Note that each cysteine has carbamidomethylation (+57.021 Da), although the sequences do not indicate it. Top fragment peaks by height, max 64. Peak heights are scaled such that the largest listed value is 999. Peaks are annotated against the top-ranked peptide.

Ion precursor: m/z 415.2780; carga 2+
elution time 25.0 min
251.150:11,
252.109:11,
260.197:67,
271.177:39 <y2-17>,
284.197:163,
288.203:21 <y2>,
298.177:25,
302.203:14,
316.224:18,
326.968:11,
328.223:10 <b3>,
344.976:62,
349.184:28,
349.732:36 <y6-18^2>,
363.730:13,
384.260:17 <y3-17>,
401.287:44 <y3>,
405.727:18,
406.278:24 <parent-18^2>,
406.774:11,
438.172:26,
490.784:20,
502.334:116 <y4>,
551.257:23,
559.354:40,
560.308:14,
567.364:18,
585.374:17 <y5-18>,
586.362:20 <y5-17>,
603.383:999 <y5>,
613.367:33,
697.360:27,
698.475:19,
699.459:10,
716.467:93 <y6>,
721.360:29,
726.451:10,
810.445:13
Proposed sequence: LITTLLR (0.99)
Modifications: none
Formula: C38H72N10O10
Theoretical neutral mass: 828.5433 Da
Error: -2.2 ppm
Precursor neutral mass: 828.541 Da
Stretches of unproven order: L6-R7

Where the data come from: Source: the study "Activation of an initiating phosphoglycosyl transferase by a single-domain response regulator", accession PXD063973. Biological source: Myxococcus xanthus DK 1622. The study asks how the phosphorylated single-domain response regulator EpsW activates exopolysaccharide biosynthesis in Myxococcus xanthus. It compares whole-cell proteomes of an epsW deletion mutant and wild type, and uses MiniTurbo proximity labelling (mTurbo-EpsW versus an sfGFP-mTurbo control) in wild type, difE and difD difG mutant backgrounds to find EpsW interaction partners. Conditions of this sample: strain: DK1622 background; material: cells. The digesting enzyme was trypsin. These are HCD spectra acquired on Orbitrap Exploris 480.